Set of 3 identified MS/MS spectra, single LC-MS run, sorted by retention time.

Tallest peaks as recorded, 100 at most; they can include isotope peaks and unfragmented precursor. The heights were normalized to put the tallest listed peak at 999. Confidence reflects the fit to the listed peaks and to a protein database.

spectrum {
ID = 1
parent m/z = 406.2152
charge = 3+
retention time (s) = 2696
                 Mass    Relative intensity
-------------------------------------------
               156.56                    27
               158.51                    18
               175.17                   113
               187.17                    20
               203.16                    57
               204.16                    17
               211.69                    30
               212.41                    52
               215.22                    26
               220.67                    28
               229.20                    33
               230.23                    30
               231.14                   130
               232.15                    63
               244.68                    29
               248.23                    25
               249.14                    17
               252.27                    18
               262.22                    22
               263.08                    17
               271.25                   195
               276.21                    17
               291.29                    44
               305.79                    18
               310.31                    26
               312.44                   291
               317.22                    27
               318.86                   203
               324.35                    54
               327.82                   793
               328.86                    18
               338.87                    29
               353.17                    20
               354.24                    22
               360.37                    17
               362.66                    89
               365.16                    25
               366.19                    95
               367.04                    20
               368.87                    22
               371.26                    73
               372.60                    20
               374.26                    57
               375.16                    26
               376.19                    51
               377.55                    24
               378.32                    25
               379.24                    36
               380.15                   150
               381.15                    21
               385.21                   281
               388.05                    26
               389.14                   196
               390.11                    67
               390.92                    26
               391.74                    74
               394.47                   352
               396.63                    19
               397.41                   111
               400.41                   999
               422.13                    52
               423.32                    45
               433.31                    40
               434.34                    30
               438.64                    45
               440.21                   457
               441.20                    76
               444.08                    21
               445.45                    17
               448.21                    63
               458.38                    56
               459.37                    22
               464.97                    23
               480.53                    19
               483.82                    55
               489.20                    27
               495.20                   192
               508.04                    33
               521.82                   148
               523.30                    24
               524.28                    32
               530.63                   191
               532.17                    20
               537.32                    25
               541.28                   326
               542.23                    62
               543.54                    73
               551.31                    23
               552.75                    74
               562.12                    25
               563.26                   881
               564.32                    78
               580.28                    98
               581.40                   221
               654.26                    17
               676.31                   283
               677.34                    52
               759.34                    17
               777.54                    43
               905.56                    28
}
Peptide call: (tmt)-SMDLTQHR
Posterior probability: 0.99
Order taken from the database: Q6-H7
Marked peaks:
ion	m/z
y1	175.17
y4++	271.25
b1	317.22
y5-H2O++	318.86
y5++	327.82
b5-H2O++	380.15
y6++	385.21
b5++	389.14
prec-H2O+++	400.41
y3	440.21
y3 isotope	441.20
b2	448.21
b7++	521.82
y4	541.28
y4 isotope	542.23
b3	563.26
b3 isotope	564.32
b4	676.31
b4 isotope	677.34

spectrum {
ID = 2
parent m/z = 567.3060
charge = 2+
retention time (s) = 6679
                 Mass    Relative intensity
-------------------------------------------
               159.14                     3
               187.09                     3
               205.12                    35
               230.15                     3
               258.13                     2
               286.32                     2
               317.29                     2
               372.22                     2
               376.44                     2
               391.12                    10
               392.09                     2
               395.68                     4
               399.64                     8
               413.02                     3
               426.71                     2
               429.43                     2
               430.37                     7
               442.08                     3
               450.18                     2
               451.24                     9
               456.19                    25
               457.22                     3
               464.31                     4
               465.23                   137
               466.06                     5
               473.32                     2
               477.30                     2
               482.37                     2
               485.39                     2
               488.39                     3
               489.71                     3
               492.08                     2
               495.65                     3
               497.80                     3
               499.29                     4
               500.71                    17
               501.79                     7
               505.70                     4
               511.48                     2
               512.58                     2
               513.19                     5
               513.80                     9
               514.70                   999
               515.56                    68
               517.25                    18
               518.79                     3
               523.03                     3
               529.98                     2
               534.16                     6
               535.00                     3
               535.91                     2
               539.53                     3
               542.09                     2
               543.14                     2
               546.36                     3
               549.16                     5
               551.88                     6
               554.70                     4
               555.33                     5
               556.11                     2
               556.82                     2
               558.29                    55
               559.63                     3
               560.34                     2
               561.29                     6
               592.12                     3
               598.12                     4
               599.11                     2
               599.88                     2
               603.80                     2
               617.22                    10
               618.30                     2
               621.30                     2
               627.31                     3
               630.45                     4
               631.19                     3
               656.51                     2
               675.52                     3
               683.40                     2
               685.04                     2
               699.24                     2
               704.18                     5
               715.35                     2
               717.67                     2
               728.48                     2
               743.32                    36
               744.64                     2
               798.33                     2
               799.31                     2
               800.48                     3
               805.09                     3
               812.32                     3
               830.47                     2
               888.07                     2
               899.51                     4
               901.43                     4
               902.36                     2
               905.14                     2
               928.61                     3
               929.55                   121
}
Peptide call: (tmt)-SISPEWVS
Posterior probability: 0.90
Order taken from the database: S1-E5, V7-S8
Marked peaks:
ion	m/z
y2	205.12
prec-H2O++	558.29
b5	743.32
b6	929.55

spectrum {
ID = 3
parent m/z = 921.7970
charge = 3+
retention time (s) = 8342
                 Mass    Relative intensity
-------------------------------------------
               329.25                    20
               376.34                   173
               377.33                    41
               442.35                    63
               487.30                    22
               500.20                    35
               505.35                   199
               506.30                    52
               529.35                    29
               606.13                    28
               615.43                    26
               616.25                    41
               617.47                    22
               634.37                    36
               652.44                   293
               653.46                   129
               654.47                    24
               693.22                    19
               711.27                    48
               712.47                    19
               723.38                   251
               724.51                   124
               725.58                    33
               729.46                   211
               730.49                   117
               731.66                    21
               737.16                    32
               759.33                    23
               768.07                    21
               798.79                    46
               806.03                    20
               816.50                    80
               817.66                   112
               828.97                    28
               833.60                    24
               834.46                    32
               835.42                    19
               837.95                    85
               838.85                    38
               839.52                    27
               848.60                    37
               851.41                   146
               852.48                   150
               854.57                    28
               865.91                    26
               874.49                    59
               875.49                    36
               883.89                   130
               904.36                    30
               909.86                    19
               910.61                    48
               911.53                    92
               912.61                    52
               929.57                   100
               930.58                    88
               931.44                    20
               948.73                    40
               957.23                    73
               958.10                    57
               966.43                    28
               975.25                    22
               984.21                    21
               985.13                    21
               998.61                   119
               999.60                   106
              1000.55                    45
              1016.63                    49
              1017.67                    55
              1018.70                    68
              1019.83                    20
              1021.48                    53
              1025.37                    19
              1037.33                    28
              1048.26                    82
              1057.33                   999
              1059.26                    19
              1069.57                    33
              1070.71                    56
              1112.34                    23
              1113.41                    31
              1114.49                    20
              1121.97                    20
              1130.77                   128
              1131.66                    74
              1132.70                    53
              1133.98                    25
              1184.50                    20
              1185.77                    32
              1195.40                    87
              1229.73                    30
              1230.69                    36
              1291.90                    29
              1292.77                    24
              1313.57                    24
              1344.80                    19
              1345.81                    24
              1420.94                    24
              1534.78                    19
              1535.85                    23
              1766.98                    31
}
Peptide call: (tmt)-VISSISLSDC(cam)QDC(cam)AFQAFEK(tmt)
Posterior probability: 0.99
Order taken from the database: S4-I5, D9-D12
Marked peaks:
ion	m/z
b1	329.25
y1	376.34
y1 isotope	377.33
b2	442.35
y2-H2O	487.30
y2	505.35
y2 isotope	506.30
b3	529.35
y3-H2O	634.37
y3	652.44
y3 isotope	653.46
y4	723.38
y4 isotope	724.51
b5	729.46
b5 isotope	730.49
b12++	768.07
b6	816.50
y5-NH3	834.46
y5-NH3 isotope	835.42
y5	851.41
b14++	883.89
b7-H2O	911.53
b7-H2O isotope	912.61
b7	929.57
y6	998.61
b8	1016.63
y7	1069.57
y8	1229.73
b12	1534.78
b12 isotope	1535.85

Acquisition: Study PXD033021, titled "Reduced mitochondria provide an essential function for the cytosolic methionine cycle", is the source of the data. The origin of the sample is Paratrimastix pyriformis. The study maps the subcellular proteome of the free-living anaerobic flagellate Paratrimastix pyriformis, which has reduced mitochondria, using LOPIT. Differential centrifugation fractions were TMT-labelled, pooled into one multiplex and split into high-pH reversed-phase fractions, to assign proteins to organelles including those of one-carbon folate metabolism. Conditions of this sample: material: cells; tmt channels: differential centrifugation subcellular fractions (LOPIT). Digestion was done with trypsin. Spectra were acquired by CID fragmentation; the instrument was Orbitrap Fusion. Fragment m/z values are accurate only to about 0.5.